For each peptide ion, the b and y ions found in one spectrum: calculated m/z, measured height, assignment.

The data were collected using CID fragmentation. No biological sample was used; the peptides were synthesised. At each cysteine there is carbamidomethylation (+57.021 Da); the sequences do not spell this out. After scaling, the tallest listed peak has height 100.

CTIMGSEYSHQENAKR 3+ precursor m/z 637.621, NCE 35
<peaks>
262.09 → 7 <b2>
375.17 → 12 <b3>
441.73 → 2 <y7++>
485.25 → 2 <y8++>
488.29 → 3 <y4>
506.21 → 4 <b4>
566.78 → 5 <y9++>
617.34 → 6 <y5>
631.30 → 10 <y10++>
674.82 → 11 <y11++>
703.33 → 100 <y12++>
745.40 → 3 <y6>
769.31 → 76 <b13++>
825.39 → 67 <y14++>
868.87 → 1 <b15++>
875.91 → 10 <y15++>
882.45 → 1 <y7>
969.49 → 1 <y8>
</peaks>

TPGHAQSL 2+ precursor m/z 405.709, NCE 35
<peaks>
132.10 → 18 <y1>
199.11 → 6 <b2>
219.13 → 81 <y2>
256.13 → 1 <b3>
296.65 → 6 <b6++>
340.16 → 52 <b7++>
347.19 → 12 <y3>
355.19 → 50 <y7++>
393.19 → 17 <b4>
418.23 → 3 <y4>
464.23 → 11 <b5>
555.29 → 1 <y5>
592.28 → 100 <b6>
612.31 → 15 <y6>
679.32 → 44 <b7>
709.36 → 7 <y7>
</peaks>

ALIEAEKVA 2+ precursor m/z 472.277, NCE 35
<peaks>
185.13 → 22 <b2>
189.12 → 13 <y2>
223.63 → 2 <y4++>
298.21 → 23 <b3>
317.22 → 10 <y3>
323.67 → 2 <y6++>
378.22 → 42 <b7++>
380.22 → 52 <y7++>
427.26 → 100 <b4>
436.76 → 9 <y8++>
446.26 → 14 <y4>
498.29 → 10 <b5>
517.30 → 27 <y5>
627.33 → 17 <b6>
646.34 → 46 <y6>
755.43 → 86 <b7>
759.42 → 47 <y7>
854.50 → 76 <b8>
</peaks>

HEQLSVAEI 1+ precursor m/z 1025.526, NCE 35
<peaks>
395.17 → 7 <b3>
508.25 → 26 <b4>
595.28 → 12 <b5>
631.37 → 3 <y6>
694.35 → 49 <b6>
759.42 → 6 <y7>
765.39 → 56 <b7>
888.47 → 2 <y8>
894.43 → 100 <b8>
</peaks>

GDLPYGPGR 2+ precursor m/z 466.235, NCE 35
<peaks>
286.14 → 21 <b3>
323.67 → 100 <y6++>
329.19 → 8 <y3>
380.21 → 37 <y7++>
383.19 → 4 <b4>
386.21 → 19 <y4>
546.26 → 11 <b5>
549.28 → 14 <y5>
603.28 → 6 <b6>
646.33 → 86 <y6>
759.41 → 1 <y7>
</peaks>

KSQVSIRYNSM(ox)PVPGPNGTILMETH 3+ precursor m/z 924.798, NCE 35
<peaks>
344.19 → 1 <b3>
372.19 → 1 <y6++>
386.17 → 2 <y3>
443.26 → 1 <b4>
517.21 → 3 <y4>
538.80 → 2 <b9++>
556.77 → 3 <y10++>
582.31 → 1 <b10++>
630.29 → 4 <y5>
633.81 → 30 <y12++>
643.38 → 2 <b6>
655.83 → 13 <b11++>
683.35 → 2 <y13++>
704.36 → 8 <b12++>
731.87 → 9 <y14++>
743.38 → 3 <y6>
753.89 → 80 <b13++>
799.48 → 3 <b7>
802.42 → 5 <b14++>
805.39 → 3 <y15++>
830.93 → 6 <b15++>
844.42 → 3 <y7>
848.91 → 1 <y16++>
879.45 → 4 <b16++>
901.44 → 7 <y8>
905.93 → 6 <y17++>
936.48 → 1 <b17++>
962.54 → 3 <b8>
964.99 → 1 <b18++>
987.46 → 2 <y18++>
1015.49 → 4 <y9>
1065.51 → 6 <y19++>
1072.05 → 8 <b20++>
1076.58 → 4 <b9>
1112.54 → 8 <y10>
1122.05 → 4 <y20++>
1128.59 → 8 <b21++>
1163.62 → 2 <b10>
1165.57 → 10 <y21++>
1169.56 → 3 <y11>
1194.11 → 7 <b22++>
1215.10 → 4 <y22++>
1258.64 → 14 <b23++>
1266.61 → 100 <y12>
1279.13 → 5 <y23++>
1309.16 → 23 <b24++>
1310.65 → 10 <b11>
1322.65 → 22 <y24++>
1462.74 → 5 <y14>
1506.77 → 12 <b13>
</peaks>